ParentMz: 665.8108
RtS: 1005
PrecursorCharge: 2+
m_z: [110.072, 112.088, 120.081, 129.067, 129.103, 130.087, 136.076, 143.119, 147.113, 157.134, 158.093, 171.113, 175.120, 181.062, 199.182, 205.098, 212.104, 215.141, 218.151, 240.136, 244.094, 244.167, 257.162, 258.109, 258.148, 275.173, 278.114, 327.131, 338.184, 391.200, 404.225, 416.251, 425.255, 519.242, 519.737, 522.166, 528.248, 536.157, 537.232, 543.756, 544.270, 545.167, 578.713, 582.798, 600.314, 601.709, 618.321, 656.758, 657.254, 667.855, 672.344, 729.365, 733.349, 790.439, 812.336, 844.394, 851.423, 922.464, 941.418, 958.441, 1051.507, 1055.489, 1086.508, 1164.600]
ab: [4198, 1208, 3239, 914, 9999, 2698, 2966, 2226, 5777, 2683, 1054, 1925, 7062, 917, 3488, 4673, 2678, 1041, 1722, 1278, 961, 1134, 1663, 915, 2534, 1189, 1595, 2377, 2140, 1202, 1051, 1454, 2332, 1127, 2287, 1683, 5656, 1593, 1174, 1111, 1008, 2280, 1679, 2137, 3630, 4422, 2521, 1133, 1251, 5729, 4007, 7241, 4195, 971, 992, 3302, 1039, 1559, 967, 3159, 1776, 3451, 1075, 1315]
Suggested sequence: FGAPNDGPGNTQR
Estimated probability: 99%
Also possible: nothing close
Elemental formula: C55H83N19O20 | Calculated mass: 1329.6062 Da | Precursor error: +0.7 ppm | Share of listed intensity explained: 35% | Bonds covered: 8 of 12 | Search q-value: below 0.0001
Peak labels: {"imm. R-NH3": 112.09, "imm. F": 120.08, "y1-NH3": 158.09, "y1": 175.12, "b2": 205.10, "internal GPG": 212.10, "internal PND": 327.13, "y3": 404.23, "y10-H2O²⁺": 519.24, "y10-NH3²⁺": 519.74, "y10²⁺": 528.25, "y6": 672.34, "y7": 729.37, "y8": 844.39, "y9-NH3": 941.42, "y9": 958.44, "y10": 1055.49}

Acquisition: Proteolytic enzyme: trypsin. Ions fragmented via HCD.